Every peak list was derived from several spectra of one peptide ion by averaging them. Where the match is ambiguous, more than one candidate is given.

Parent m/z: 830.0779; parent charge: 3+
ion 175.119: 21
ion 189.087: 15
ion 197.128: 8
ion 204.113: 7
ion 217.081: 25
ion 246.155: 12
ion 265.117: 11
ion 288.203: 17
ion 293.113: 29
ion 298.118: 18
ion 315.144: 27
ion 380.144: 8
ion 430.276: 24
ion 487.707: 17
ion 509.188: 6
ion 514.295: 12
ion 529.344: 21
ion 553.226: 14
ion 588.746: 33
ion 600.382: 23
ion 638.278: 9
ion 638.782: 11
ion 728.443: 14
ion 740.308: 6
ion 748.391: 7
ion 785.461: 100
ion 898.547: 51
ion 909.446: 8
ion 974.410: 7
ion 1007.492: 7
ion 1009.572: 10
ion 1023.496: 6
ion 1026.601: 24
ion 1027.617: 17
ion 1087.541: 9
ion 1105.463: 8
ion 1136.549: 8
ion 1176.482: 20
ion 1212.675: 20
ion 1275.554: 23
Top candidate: YNHSTHYAMAVWQ(deam)LGQAVALAR, 99%
Modifications: deamidation on Q13; Calculated monoisotopic mass: 2487.2117 Da; Intensity explained: 61%; Protein: Membrane-bound lytic murein transglycosylase B (mltB, P41052); Taxon: Escherichia coli
Fragment matches: 175.119 y1, 246.155 y2, 430.276 y4, 529.344 y5, 600.382 y6, 728.443 y7, 785.461 y8, 898.547 y9, 514.295 y10++, 740.308 b6, 974.410 b8, 487.707 b8++, 553.226 b9++, 1176.482 b10, 588.746 b10++, 1275.554 b11, 638.278 b11++, 189.087 internal ST, 638.782 b11++ isotope

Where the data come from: Source organism: Escherichia coli. Fragmentation was done with HCD.